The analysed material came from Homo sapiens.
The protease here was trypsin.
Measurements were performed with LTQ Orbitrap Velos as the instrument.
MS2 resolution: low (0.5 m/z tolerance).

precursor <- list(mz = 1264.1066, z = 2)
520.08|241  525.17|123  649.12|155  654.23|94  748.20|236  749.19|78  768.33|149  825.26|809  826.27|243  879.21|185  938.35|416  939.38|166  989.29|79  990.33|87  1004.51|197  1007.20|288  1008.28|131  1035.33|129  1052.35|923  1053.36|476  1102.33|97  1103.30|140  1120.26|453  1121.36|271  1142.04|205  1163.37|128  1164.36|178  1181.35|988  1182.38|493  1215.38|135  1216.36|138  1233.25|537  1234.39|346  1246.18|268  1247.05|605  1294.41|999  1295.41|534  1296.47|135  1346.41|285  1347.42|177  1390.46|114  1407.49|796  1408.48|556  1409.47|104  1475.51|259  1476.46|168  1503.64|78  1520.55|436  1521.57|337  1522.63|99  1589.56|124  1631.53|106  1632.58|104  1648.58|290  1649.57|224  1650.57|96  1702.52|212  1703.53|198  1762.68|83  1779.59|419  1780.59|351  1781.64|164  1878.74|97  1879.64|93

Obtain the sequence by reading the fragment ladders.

The precursor appears at m/z 1264.1066 with charge 2+; its neutral mass is 2526.199 Da.

We read the y series from the C-terminus, starting from water plus a proton (19.018):
y? 525.17: +506.15 = a gap that this step does not resolve
y? 654.23: +129.06 = E
y? 768.33: +114.10 = N
y? 825.26: +56.93 = G
y? 938.35: +113.09 = L/I
y? 1052.35: +114.00 = N
y? 1181.35: +129.00 = E
y? 1294.41: +113.06 = L/I
y? 1407.49: +113.08 = L/I
y? 1520.55: +113.06 = L/I
y? 1648.58: +128.03 = K/Q
y? 1779.59: +131.01 = M
y? 1878.74: +99.15 = V
From the end of the y ladder to the whole peptide (MH+): 648.47 = a gap that this step does not resolve

b ions, from the N-terminus, starting at a proton (1.007):
b? 520.08: +519.07 = a gap that this step does not resolve
b? 649.12: +129.04 = E
b? 748.20: +99.08 = V
b? 879.21: +131.01 = M
b? 1007.20: +127.99 = K/Q
b? 1120.26: +113.06 = L/I
b? 1233.25: +112.99 = L/I
b? 1346.41: +113.16 = L/I
b? 1475.51: +129.10 = E
b? 1589.56: +114.05 = N
b? 1702.52: +112.96 = L/I

So far the sequence reads [gap 519.07]EVM(K/Q)LLLENLGNE[gap 506.15], with masses in place of the unread parts. Read L as L or I.

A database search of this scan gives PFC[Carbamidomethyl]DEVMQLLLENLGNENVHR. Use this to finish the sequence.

519.07 = PFC[Carbamidomethyl]D (calculated 519.179)
506.15 = NVHR (calculated 506.271)
Calculated mass 2526.200 Da; observed 2526.199 Da.

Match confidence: almost certain, 99%
Ion assignments: [(520.08, "b4"), (525.17, "y4"), (649.12, "b5"), (654.23, "y5"), (748.20, "b6"), (749.19, "b6 13C"), (768.33, "y6"), (825.26, "y7"), (826.27, "y7 13C"), (879.21, "b7"), (938.35, "y8"), (939.38, "y8 13C"), (989.29, "b8-H2O"), (1004.51, "y17²⁺"), (1007.20, "b8"), (1008.28, "b8 13C"), (1035.33, "y9-NH3"), (1052.35, "y9"), (1053.36, "y9 13C"), (1102.33, "b9-H2O"), (1103.30, "b9-NH3"), (1120.26, "b9"), (1121.36, "b9 13C"), (1142.04, "y19²⁺"), (1163.37, "y10-H2O"), (1164.36, "y10-NH3"), (1181.35, "y10"), (1182.38, "y10 13C"), (1215.38, "b10-H2O or y20²⁺"), (1216.36, "b10-NH3"), (1233.25, "b10"), (1234.39, "b10 13C"), (1294.41, "y11"), (1295.41, "y11 13C"), (1346.41, "b11"), (1347.42, "b11 13C"), (1390.46, "y12-NH3"), (1407.49, "y12"), (1408.48, "y12 13C"), (1475.51, "b12"), (1476.46, "b12 13C"), (1503.64, "y13-NH3"), (1520.55, "y13"), (1521.57, "y13 13C"), (1589.56, "b13"), (1648.58, "y14"), (1649.57, "y14 13C"), (1702.52, "b14"), (1703.53, "b14 13C"), (1762.68, "y15-NH3"), (1779.59, "y15"), (1780.59, "y15 13C"), (1878.74, "y16"), (1879.64, "y16 13C")]